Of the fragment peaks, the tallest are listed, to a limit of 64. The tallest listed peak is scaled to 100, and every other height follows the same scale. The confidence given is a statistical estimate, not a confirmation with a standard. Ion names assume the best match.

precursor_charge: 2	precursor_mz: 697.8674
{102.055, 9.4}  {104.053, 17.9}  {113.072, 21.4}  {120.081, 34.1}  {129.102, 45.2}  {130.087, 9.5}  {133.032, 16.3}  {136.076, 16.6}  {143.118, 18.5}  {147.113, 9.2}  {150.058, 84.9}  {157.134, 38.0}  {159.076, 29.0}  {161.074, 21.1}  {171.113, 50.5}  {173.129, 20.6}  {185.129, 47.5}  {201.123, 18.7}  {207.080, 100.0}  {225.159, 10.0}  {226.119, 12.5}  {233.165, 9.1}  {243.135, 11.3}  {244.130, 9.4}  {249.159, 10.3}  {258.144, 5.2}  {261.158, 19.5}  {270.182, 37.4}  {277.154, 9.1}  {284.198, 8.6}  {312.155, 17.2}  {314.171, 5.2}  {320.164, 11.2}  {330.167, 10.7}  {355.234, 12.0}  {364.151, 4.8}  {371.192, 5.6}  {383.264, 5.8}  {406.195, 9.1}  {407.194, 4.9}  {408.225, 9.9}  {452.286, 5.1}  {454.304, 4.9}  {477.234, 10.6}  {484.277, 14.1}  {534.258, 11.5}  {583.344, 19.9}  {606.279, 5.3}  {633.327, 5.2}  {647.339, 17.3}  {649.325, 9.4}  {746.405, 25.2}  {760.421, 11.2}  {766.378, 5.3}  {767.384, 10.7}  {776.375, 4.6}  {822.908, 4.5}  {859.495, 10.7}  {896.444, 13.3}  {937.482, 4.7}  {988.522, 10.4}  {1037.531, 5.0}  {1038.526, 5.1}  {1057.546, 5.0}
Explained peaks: 150.058: y1 | 207.080: y2 | 320.164: y3 | 407.194: y4 | 649.325: y6 | 171.113: b2 | 270.182: b3 | 383.264: b4 | 454.304: b5 | 583.344: b6 | 746.405: b7 | 859.495: b8 | 988.522: b9 | 1057.546: b10-H2O | 143.118: a2 | 157.134: internal-IA-CO | 173.129: internal-SL-CO | 185.129: internal-IA | 201.123: internal-SL | 243.135: internal-LE | 249.159: internal-YL-CO | 258.144: internal-SLG | 277.154: internal-YL | 284.198: internal-AVI | 312.155: internal-LES-H2O | 314.171: internal-IAE | 330.167: internal-LES | 355.234: internal-AVIA | 364.151: internal-AEY | 406.195: internal-EYL | 477.234: internal-IAEY | 102.055: E immonium | 104.053: M immonium | 136.076: Y immonium
Call: VAVIAEYLESLGM
Confidence: near certain, 99%
Mods: none
Molecular formula: C63H103N13O20S
Explained intensity: 64%
Bonds covered: 11 of 12
Source protein: Profilin (NEMVEDRAFT_v1g246711, A7SQ65)
Position in protein: 128-140
Specificity: one end was not made by the enzyme

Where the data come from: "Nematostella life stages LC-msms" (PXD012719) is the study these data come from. Source organism: Nematostella vectensis. enzyme=trypsin. Acquisition details: instrument Q Exactive, fragmentation HCD.